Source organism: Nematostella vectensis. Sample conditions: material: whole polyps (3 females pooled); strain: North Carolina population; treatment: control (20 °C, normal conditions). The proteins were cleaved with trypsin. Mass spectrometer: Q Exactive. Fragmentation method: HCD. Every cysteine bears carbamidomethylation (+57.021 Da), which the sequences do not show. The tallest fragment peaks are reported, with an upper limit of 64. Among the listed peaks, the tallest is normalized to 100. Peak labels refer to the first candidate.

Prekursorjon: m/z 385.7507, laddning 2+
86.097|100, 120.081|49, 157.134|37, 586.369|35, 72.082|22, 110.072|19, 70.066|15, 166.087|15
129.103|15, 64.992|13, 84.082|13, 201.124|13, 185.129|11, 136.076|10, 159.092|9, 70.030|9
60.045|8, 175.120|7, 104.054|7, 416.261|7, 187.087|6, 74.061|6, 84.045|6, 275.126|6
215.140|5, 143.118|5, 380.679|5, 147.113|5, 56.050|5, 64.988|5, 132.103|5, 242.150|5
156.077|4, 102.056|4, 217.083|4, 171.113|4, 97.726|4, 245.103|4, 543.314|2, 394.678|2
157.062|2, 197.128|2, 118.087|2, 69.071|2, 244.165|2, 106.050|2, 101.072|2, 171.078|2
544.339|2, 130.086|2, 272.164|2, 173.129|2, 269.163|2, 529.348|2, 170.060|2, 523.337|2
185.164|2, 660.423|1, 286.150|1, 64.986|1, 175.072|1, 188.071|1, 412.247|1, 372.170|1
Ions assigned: y1+ 175.120 | y3+ 416.261 | y4+ 529.348 | y5+ 586.369 | b2+ 185.129 | b3+ 242.150 | y2-NH3+ 286.150 | a2+ 157.134 | immonium Q-NH3 84.045 | immonium L/I 86.097 | immonium Q 101.072
Matches:
#1 ALGILQR (prob. 0.75)
Measured neutral mass: 769.487 Da